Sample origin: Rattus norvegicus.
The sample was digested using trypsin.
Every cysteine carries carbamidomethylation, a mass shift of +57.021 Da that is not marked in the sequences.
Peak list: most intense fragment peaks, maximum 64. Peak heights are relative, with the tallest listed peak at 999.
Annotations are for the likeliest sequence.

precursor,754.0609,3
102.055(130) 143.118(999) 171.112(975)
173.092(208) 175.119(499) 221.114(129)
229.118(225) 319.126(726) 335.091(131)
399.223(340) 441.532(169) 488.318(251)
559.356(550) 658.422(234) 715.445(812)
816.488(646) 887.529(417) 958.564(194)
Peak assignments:
175.119  y1
488.318  y4
559.356  y5
658.422  y6
715.445  y7
816.488  y8
887.529  y9
958.564  y10
171.112  b2
399.223  b4
143.118  a2
173.092  internal AT
229.118  internal LD
102.055  immonium E
Peptide call: AVLDVDETGTEATAATGVATVIR
Chance of being right: 0.90
Chemical formula: C95H162N26O37
Theoretical neutral mass: 2259.1594 Da
Protein: Serine protease inhibitor A3L (Serpina3l, P05544)
Residues: 357-379
Protein's organism: Rattus norvegicus
Observed mass: 2259.161 Da